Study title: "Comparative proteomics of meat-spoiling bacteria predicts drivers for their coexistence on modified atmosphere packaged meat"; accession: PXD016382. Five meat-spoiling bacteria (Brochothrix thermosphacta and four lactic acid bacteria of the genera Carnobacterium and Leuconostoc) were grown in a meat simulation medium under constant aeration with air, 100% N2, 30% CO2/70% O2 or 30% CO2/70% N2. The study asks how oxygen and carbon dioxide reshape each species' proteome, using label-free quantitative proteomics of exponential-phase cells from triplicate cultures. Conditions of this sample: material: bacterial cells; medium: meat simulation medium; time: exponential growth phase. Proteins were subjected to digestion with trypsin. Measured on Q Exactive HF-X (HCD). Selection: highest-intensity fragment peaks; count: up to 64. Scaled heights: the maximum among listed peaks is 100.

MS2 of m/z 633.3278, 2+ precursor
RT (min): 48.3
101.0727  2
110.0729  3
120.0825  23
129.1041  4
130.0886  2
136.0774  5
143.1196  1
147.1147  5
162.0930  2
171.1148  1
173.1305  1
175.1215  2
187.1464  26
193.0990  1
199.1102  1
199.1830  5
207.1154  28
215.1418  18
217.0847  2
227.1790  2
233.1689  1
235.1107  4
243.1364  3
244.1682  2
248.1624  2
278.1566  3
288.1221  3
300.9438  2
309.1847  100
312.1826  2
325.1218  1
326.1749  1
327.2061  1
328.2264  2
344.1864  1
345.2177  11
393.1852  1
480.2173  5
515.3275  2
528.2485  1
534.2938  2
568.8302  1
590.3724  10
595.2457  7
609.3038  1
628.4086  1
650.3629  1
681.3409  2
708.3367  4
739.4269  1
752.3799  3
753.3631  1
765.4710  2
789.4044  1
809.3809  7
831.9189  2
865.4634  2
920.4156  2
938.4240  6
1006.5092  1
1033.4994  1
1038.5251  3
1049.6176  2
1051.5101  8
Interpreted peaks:
m/z 129.1041: y1-H2O+
m/z 130.0886: y1-NH3+
m/z 147.1147: y1+
m/z 187.1464: a2+
m/z 215.1418: b2+
m/z 278.1566: y2+
m/z 326.1749: int LET-H2O
m/z 328.2264: b3+
m/z 344.1864: int LET
m/z 393.1852: y3+
m/z 480.2173: y4+
m/z 595.2457: y5+
m/z 708.3367: y6+
m/z 809.3809: y7+
m/z 920.4156: y8-H2O+
m/z 938.4240: y8+
m/z 1033.4994: y9-H2O+
m/z 1051.5101: y9+
Sequence: TLLETLN(deam)SDMK
Posterior probability: 99%
Chemical formula: C53H92N12O21S
Calculated mass: 1264.6221 Da
Bonds covered: 9 of 10
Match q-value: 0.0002
Species: Leuconostoc gelidum
Observed mass: 1264.641 Da
Residues the ladder does not order: T1-L2